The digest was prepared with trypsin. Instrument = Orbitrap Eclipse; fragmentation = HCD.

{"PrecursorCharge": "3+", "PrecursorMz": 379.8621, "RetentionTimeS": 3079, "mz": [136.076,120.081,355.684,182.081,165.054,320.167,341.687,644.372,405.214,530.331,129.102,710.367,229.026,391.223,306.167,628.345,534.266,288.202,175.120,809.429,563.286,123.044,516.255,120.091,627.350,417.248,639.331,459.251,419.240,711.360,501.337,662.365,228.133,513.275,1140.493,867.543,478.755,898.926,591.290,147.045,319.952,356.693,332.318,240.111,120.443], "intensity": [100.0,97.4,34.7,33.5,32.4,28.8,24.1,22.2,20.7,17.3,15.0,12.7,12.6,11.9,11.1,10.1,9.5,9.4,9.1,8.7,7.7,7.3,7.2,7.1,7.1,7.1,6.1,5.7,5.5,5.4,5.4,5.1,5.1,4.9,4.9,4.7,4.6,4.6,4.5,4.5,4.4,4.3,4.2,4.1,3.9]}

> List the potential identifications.
FKEPHAVFY (98%)

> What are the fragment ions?
immonium Y 136.076
immonium F 120.081
b6++ 355.684
y1+ 182.081
b5++ 320.167
b3+ 405.214
b6+ 710.367
b7+ 809.429
b5+ 639.331
b8++ 478.755

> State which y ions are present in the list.
y1.

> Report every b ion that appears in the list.
b3, b5, b6, b7 and b8.

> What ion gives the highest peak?
What appears at m/z 136.076 is immonium Y, namely the immonium ion of tyrosine.

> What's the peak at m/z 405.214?
At m/z 405.214 the ion is b3+, which denotes the first 3 residues (FKE), charge 1+.